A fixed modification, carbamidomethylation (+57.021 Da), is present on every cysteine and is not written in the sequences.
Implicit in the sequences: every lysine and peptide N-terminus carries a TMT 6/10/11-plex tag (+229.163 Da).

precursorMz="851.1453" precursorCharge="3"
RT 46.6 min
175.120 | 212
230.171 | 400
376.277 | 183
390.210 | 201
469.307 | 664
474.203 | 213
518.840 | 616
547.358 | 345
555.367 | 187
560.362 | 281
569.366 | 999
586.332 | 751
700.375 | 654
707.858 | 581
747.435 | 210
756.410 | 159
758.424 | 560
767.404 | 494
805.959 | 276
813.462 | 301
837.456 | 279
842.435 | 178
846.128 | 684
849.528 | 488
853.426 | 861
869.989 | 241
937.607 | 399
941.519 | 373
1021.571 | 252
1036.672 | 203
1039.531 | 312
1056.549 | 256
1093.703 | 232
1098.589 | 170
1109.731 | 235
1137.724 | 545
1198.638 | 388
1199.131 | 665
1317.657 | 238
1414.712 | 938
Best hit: RPVILEVTPGGFDQINPVTNR
Confidence: 99%
Mods: only the fixed ones
Molecular formula: C111[13C]4H188N31[15N]O33
Error: +0.8 ppm
Stretches of unproven order: R1-E6, G10-F12, P17-V18, T19-N20
Labelled peaks:
| m/z | ion |
|---|---|
| 175.120 | y1+ +R |
| 390.210 | y3+ +TN |
| 586.332 | y5+ +PV |
| 700.375 | y6+ +N |
| 813.462 | y7+ +I |
| 941.519 | y8+ +Q |
| 1056.549 | y9+ +D |
| 1317.657 | y12+ +GGF |
| 1414.712 | y13+ +P |
| 707.858 | y13++ |
| 937.607 | b6+ |
| 469.307 | b6++ |
| 1036.672 | b7+ +V |
| 518.840 | b7++ |
| 1137.724 | b8+ +T |
| 569.366 | b8++ |
| 805.959 | b13++ |
| 869.989 | b14++ +Q |
| 560.362 | b8-H2O++ |
| 1109.731 | a8+ |
| 474.203 | int(PGGFD) |
| 230.171 | cleaved tag |

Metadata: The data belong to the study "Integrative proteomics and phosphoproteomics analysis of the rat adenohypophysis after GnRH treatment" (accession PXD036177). Sample organism: Rattus norvegicus. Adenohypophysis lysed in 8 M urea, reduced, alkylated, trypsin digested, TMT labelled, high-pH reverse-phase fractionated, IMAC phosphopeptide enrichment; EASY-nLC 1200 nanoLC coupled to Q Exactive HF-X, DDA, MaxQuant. Digestion protease: trypsin. Fragmentation used: HCD.